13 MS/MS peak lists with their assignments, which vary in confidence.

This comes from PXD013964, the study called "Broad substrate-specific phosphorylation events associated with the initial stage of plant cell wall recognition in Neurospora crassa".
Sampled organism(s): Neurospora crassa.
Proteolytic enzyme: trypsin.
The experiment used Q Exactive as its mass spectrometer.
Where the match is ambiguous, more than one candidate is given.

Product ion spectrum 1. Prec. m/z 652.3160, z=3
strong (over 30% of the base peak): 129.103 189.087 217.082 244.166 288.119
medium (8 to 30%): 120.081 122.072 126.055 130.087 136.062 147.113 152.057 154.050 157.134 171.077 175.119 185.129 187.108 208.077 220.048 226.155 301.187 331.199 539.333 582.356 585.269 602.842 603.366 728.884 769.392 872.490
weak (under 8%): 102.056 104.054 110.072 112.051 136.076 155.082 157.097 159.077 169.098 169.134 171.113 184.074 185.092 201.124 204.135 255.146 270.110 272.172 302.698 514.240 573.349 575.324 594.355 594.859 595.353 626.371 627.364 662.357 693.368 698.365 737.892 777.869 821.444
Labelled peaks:
147.113	y1 +K
244.166	y2 +P
331.199	y3 +S
575.324	y5 +ML
662.357	y6 +S
872.490	y8 +PL
777.869	y14²⁺
217.082	b2 +SE
288.119	b3 +A
129.103	y1-H2O
130.087	y1-NH3
226.155	y2-H2O
157.097	y3-H2O²⁺
693.368	y13-H3PO4²⁺
728.884	y14-H3PO4²⁺
270.110	b3-H2O
189.087	a2
157.134	int. AI-CO
159.077	int. AS
185.092	int. SP
185.129	int. AI
201.124	int. LS
102.056	immonium E
104.054	immonium M
Candidate peptides:
  SEAIASSRNS(ph)PLSMLSPK (85%)
  SEAIAS(ph)SRNSPLSMLSPK (10%)
  SEAIASS(ph)RNSPLSMLSPK (5%)
The peaks do not settle the modification site.

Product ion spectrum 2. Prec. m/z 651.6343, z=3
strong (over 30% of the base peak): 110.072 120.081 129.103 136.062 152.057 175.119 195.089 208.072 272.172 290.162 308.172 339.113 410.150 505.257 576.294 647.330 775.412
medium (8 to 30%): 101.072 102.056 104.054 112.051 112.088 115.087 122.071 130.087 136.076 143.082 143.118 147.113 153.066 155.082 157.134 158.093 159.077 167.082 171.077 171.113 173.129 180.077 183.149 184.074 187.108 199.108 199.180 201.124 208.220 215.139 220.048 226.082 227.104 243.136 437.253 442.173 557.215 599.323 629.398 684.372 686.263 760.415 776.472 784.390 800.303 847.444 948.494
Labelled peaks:
175.119	y1 +R
505.257	y4 +AQM
576.294	y5 +A
647.330	y6 +A
760.415	y7 +I
847.444	y8 +S
948.494	y9 +T
158.093	y1-NH3
800.303	b7-NH3
101.072	immonium Q
102.056	immonium E
104.054	immonium M
110.072	immonium H
112.088	immonium R-NH3
120.081	immonium F
Candidate peptides:
  SHMAFENTSTSIAAAQMR (90%)

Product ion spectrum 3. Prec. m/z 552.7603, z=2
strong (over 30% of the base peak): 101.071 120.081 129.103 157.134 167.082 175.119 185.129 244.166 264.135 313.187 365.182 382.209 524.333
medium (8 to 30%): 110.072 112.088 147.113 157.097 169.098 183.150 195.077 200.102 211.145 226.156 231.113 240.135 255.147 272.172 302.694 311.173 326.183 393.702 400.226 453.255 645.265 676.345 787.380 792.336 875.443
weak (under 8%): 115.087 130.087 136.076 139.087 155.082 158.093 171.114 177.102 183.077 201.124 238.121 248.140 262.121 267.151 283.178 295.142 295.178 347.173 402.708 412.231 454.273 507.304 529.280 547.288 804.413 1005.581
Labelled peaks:
147.113	y1 +K
244.166	y2 +P
645.265	y5 +FSS(ph)
792.336	y6 +F
185.129	b2 +IA
313.187	b3 +Q
129.103	y1-H2O
130.087	y1-NH3
226.156	y2-H2O
547.288	y5-H3PO4
295.178	b3-H2O
676.345	b6-H2O
157.134	a2
347.173	int. AQF
101.071	immonium Q
120.081	immonium F
Candidate peptides:
  IAQFFSS(ph)PK (80%)
  IAQFFS(ph)SPK (20%)
The peaks do not settle the modification site.

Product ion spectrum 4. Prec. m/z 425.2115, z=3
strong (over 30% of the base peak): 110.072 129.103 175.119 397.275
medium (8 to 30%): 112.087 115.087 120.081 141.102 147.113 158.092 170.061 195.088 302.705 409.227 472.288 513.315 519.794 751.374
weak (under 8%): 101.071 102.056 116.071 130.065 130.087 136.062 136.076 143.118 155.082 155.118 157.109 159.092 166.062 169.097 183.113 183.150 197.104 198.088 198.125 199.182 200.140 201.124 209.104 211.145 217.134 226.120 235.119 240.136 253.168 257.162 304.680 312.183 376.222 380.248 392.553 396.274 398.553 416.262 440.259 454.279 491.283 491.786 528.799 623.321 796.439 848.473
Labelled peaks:
175.119	y1 +R
416.262	y4 +GLA
513.315	y5 +P
257.162	y5²⁺
195.088	b2 +HG
157.109	y1-H2O
158.092	y1-NH3
796.439	y8-NH3
491.283	y10-H3PO4²⁺
519.794	y11-H3PO4²⁺
392.553	precursor-H3PO4³⁺
110.072	immonium H
112.087	immonium R-NH3
491.786	y10-H3PO4²⁺ isotope
Candidate peptides:
  HGS(ph)VSGRPGLAR (90%)

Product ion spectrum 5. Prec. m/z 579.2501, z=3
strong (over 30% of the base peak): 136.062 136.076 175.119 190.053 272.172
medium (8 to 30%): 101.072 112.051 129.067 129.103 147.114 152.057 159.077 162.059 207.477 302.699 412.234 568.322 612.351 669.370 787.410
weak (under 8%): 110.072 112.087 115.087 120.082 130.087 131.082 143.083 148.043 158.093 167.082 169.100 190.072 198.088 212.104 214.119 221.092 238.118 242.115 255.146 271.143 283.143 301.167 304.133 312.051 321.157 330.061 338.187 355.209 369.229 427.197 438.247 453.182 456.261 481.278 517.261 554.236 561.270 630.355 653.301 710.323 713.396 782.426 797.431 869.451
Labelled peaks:
175.119	y1 +R
272.172	y2 +P
453.182	y3 +T(ph)
554.236	y4 +T
653.301	y5 +V
710.323	y6 +G
190.053	b1 +(ac)-M(ox)
158.093	y1-NH3
255.146	y2-NH3
355.209	y3-H3PO4
456.261	y4-H3PO4
612.351	y6-H3PO4
713.396	y7-H3PO4
162.059	a1
129.067	int. GA
131.082	int. GT-CO
159.077	int. GT
221.092	int. YG
101.072	immonium Q
112.087	immonium R-NH3
136.076	immonium Y
Candidate peptides:
  (ac)-M(ox)YGTGTGAQTGVTT(ph)PR (98%)

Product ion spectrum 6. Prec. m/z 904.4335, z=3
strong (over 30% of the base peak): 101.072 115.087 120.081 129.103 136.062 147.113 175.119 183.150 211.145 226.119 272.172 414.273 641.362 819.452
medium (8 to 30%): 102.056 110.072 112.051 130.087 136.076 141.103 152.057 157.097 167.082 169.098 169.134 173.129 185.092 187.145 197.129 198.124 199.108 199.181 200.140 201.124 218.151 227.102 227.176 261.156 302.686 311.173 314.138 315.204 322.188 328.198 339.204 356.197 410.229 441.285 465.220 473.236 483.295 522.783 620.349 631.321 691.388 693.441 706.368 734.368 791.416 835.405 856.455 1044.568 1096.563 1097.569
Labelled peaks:
147.113	y1 +K
218.151	y2 +A
414.273	y4 +PV
791.416	y7 +PLS(ph)
227.176	b2 +IL
620.349	b5 +QHQ
691.388	b6 +A
819.452	b7 +Q
410.229	b7²⁺
1044.568	b9 +PQ
522.783	b9²⁺
129.103	y1-H2O
130.087	y1-NH3
200.140	y2-H2O
201.124	y2-NH3
483.295	y5-H3PO4
693.441	y7-H3PO4
199.181	a2
314.138	int. PES
339.204	int. QPL
465.220	int. QHQA
101.072	immonium Q
102.056	immonium E
110.072	immonium H
Candidate peptides:
  ILQHQAQPQPLPESADS(ph)PLS(ph)PVAK (80%)
  ILQHQAQPQPLPES(ph)ADSPLS(ph)PVAK (10%)
The peaks do not settle the modification site.

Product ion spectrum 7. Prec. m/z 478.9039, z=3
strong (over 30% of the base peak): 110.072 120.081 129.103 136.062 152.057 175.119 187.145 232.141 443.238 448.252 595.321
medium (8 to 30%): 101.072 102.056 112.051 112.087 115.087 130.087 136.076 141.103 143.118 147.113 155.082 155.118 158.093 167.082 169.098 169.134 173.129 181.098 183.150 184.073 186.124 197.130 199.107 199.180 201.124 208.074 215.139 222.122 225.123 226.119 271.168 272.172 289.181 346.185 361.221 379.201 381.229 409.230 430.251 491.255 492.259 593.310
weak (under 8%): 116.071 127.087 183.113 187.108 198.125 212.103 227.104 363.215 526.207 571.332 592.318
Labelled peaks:
175.119	y1 +R
361.221	y3 +SV
448.252	y4 +S
595.321	y5 +F
158.093	y1-NH3
198.125	b2-H2O
199.107	b2-NH3
112.087	immonium R-NH3
120.081	immonium F
Candidate peptides:
  KSSAAT(ph)TLFSSVR (40%)
  KSSAATT(ph)LFSSVR (30%)
  KSS(ph)AATTLFSSVR (10%)
  KS(ph)SAATTLFSSVR (10%)
The peaks do not settle the modification site.

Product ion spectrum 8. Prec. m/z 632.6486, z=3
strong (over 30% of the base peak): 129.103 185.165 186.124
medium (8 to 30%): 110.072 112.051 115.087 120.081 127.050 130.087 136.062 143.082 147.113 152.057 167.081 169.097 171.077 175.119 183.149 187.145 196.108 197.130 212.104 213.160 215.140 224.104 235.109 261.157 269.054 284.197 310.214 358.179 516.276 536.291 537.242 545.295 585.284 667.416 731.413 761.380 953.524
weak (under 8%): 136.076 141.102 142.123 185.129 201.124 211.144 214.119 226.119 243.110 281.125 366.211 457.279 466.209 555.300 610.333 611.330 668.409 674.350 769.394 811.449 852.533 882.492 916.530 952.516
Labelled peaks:
147.113	y1 +K
261.157	y2 +N
731.413	y6
366.211	y6²⁺
916.530	y8 +GK
269.054	b2 +TS(ph)
129.103	y1-H2O
130.087	y1-NH3
457.279	y4-CH4SO
667.416	y6-CH4SO
852.533	y8-CH4SO
171.077	b2-H3PO4
Candidate peptides:
  TS(ph)PNQASTIGKPLM(ox)INK (75%)
  T(ph)SPNQASTIGKPLM(ox)INK (10%)
  something else (15%)
The peaks do not settle the modification site.

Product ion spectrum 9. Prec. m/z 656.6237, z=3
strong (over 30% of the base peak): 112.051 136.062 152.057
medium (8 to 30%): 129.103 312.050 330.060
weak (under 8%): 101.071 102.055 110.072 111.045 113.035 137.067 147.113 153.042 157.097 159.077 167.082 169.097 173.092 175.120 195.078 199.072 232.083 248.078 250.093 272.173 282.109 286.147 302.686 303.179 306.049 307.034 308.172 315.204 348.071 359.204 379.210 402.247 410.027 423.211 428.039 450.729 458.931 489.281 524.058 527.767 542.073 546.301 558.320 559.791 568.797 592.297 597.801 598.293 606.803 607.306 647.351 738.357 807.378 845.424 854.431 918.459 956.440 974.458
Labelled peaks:
175.120	y1 +R
303.179	y2 +Q
402.247	y3 +V
489.281	y4 +S
546.301	y5 +G
647.351	y6 +T
308.172	b3 +AVH
379.210	b4 +A
738.357	b9
423.211	y8-H3PO4²⁺
974.458	y9-H3PO4
807.378	b10-H2O
101.071	immonium Q
102.055	immonium E
110.072	immonium H
Candidate peptides:
  AVHAGSSAGSAES(ph)ETGSVQR (85%)
  something else (15%)

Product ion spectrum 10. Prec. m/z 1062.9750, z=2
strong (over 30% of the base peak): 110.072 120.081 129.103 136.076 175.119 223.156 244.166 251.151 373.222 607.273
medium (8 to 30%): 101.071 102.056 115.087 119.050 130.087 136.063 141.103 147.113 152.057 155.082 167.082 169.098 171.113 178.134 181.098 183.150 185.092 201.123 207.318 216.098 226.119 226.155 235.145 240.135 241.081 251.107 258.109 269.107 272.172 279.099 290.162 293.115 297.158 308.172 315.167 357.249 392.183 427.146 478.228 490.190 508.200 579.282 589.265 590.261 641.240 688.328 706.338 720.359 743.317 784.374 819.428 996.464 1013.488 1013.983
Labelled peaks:
175.119	y1 +R
373.222	y3 +PT
251.151	b2 +HL
308.172	b3 +G
784.374	b7
290.162	b3-H2O
223.156	a2
1013.983	precursor-H3PO4²⁺
102.056	immonium E
110.072	immonium H
120.081	immonium F
Candidate peptides:
  HLGFAEEASMGAATPTT(ph)PTR (40%)
  HLGFAEEAS(ph)MGAATPTTPTR (30%)
  HLGFAEEASMGAAT(ph)PTTPTR (15%)
  something else (15%)
The peaks do not settle the modification site.

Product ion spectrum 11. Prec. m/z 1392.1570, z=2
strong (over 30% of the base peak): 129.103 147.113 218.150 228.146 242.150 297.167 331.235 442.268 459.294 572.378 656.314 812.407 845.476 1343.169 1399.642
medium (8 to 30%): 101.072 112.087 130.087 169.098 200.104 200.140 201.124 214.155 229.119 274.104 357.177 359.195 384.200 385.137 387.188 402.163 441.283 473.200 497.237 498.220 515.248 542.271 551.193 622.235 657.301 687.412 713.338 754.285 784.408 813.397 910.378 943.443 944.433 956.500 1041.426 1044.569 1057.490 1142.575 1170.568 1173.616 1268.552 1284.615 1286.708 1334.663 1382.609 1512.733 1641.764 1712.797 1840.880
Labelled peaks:
147.113	y1 +K
218.150	y2 +A
331.235	y3 +I
459.294	y4 +Q
572.378	y5 +L
687.412	y6 +D
845.476	y8 +GT
1044.569	y10 +AQ
1173.616	y11 +E
1286.708	y12 +L
228.146	b2 +RA
754.285	b7
910.378	b9 +GV
1041.426	b10 +M
1268.552	b12 +NI
1382.609	b13 +N
129.103	y1-H2O
130.087	y1-NH3
200.140	y2-H2O
201.124	y2-NH3
441.283	y4-H2O
442.268	y4-NH3
956.500	y9-NH3
1142.575	y22-H2O²⁺
297.167	b3-H3PO4
384.200	b4-H3PO4
551.193	b5-H2O
542.271	b6-H3PO4
622.235	b6-H2O
656.314	b7-H3PO4
713.338	b8-H3PO4
812.407	b9-H3PO4
943.443	b10-H3PO4
1057.490	b11-H3PO4
1170.568	b12-H3PO4
1284.615	b13-H3PO4
1399.642	b14-H3PO4
1512.733	b15-H3PO4
1641.764	b16-H3PO4
1712.797	b17-H3PO4
1840.880	b18-H3PO4
1343.169	precursor-H3PO4²⁺
200.104	int. AQ
214.155	int. LQ-CO
229.119	int. DL
242.150	int. LQ
274.104	int. GTD
357.177	int. DLQ
387.188	int. GTDL
402.163	int. QGTD
101.072	immonium Q
112.087	immonium R-NH3
Candidate peptides:
  RAS(ph)SSANGVMNINDLEAQGTDLQIAK (80%)
  RASS(ph)SANGVMNINDLEAQGTDLQIAK (10%)
The peaks do not settle the modification site.

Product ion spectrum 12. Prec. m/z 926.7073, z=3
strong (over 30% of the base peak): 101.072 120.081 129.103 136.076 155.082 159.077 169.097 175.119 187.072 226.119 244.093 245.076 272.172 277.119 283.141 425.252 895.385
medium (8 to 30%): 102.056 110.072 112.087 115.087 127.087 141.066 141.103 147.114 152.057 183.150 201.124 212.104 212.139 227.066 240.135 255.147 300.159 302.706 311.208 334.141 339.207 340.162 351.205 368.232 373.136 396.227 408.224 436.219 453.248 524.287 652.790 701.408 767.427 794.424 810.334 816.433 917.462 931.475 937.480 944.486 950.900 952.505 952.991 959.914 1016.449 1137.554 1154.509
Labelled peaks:
175.119	y1 +R
701.408	y6
351.205	y6²⁺
816.433	y7 +D
652.790	y11²⁺
187.072	b2 +DA
244.093	b3 +G
373.136	b4 +E
810.334	y14-H3PO4²⁺
895.385	y16-H3PO4²⁺
959.914	y17-H3PO4²⁺
1016.449	y18-H3PO4²⁺
1154.509	y20-H3PO4²⁺
159.077	a2
334.141	int. GEF
102.056	immonium E
112.087	immonium R-NH3
120.081	immonium F
Candidate peptides:
  DAGEFELEGLMS(ph)DEEDDDEVAARR (99%)

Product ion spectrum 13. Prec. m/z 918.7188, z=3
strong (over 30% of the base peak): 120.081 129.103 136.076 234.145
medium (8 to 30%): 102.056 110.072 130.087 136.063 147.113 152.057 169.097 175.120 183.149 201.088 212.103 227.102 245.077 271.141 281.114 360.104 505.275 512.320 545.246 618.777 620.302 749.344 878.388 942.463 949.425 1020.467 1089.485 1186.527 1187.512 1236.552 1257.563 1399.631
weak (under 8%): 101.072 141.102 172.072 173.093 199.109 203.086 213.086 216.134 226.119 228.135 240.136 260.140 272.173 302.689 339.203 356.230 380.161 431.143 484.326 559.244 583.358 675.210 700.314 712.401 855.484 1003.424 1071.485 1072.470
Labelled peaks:
147.113	y1 +K
234.145	y2 +S
505.275	y4 +RD
620.302	y5 +D
749.344	y6 +E
878.388	y7 +E
949.425	y8 +A
1020.467	y9 +A
356.230	b3 +KLN
512.320	b5 +GV
583.358	b6 +A
712.401	b7 +E
942.463	b9 +DD
1186.527	b11 +ED
1257.563	b12 +A
129.103	y1-H2O
130.087	y1-NH3
216.134	y2-H2O
1089.485	y10-H3PO4
545.246	y10-H3PO4²⁺
1236.552	y11-H3PO4
618.777	y11-H3PO4²⁺
700.314	y12-H3PO4²⁺
339.203	b3-NH3
484.326	a5
172.072	int. NG
173.093	int. AE-CO
201.088	int. AE
228.135	int. LN
245.077	int. ED
271.141	int. NGV
360.104	int. EDD
431.143	int. AEDD
102.056	immonium E
120.081	immonium F
136.076	immonium Y
Candidate peptides:
  KLNGVAEDDEDAYFS(ph)AAEEDRDSK (99%)